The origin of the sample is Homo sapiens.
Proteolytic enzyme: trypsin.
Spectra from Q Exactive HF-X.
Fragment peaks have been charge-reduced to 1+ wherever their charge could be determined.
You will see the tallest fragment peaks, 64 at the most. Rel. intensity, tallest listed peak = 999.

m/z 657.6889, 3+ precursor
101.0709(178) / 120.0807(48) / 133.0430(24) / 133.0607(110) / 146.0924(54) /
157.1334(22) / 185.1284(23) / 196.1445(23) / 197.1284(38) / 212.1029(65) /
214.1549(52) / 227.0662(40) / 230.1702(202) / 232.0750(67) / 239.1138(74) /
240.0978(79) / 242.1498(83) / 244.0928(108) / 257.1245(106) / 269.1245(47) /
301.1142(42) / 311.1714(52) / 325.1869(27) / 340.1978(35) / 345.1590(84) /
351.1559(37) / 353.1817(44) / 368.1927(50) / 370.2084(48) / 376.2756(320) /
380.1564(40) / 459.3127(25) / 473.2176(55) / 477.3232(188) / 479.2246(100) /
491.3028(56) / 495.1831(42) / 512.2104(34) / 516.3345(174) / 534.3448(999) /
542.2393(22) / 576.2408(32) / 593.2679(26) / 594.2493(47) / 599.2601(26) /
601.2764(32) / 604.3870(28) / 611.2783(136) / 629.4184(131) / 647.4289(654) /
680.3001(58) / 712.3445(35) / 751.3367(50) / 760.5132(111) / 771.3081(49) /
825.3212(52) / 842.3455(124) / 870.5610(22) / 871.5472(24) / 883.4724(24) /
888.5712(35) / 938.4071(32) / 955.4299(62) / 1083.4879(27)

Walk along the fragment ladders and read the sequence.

In neutral form, the 3+ precursor at m/z 657.6889 has a mass of 1970.045 Da.

y ladder as read from the C-terminus, with water plus a proton (19.018) as the base:
y1 376.2756: +357.2578 = K(+229.16)
y2 477.3232: +101.0476 = T
y3 534.3448: +57.0216 = G
y4 647.4289: +113.0841 = L/I
y5 760.5132: +113.0843 = L/I
y6 888.5712: +128.0580 = Q
Intact peptide (MH+) less the final y ion: 1082.48 = a gap, not read here

We read the b series from the N-terminus, starting from a proton (1.007):
b2 244.0928: +243.0855 = maybe D + Q, or E + N, or G + W; order not shown
b3 301.1142: +57.0214 = G
b5 512.2104: +211.0962 = maybe N + P; order not shown
b6 611.2783: +99.0679 = V
b7 771.3081: +160.0298 = C(+57.02)
b8 842.3455: +71.0374 = A
b9 955.4299: +113.0844 = L/I
b10 1083.4879: +128.0580 = Q

Sequence with mass gaps: (243.0855 Da)G(211.0962 Da)VC(cam)ALQQLLGTK(tmt). Leu and Ile weigh the same, so both are written L.

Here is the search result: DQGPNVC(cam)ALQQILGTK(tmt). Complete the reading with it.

DQ accounts for the 243.0855 gap (calc. 243.086).
PN accounts for the 211.0962 gap (calc. 211.096).
Its calculated mass is 1970.046 Da, and the precursor gives 1970.045.

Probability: 0.99
Assignments: 376.28 -> y1; 477.32 -> y2; 534.34 -> y3; 647.43 -> y4; 760.51 -> y5; 888.57 -> y6; 244.09 -> b2; 301.11 -> b3; 512.21 -> b5; 611.28 -> b6; 771.31 -> b7; 842.35 -> b8; 955.43 -> b9; 1083.49 -> b10; 459.31 -> y2-H2O; 516.33 -> y3-H2O; 629.42 -> y4-H2O; 870.56 -> y6-H2O; 871.55 -> y6-NH3; 227.07 -> b2-NH3; 380.16 -> b4-H2O; 495.18 -> b5-NH3; 593.27 -> b6-H2O; 594.25 -> b6-NH3; 825.32 -> b8-NH3; 938.41 -> b9-NH3; 157.13 -> AL-CO internal; 185.13 -> AL internal; 212.10 -> PN internal; 214.15 -> LQ-CO internal; 232.08 -> C(cam)A internal; 242.15 -> LQ internal; 257.12 -> QQ internal; 269.12 -> GPN internal; 311.17 -> PNV internal; 345.16 -> C(cam)AL internal; 368.19 -> GPNV internal; 370.21 -> LQQ internal; 473.22 -> C(cam)ALQ internal; 542.24 -> PNVC(cam)A internal; 101.07 -> imm. Q; 133.04 -> imm. C(cam); 230.17 -> intact tag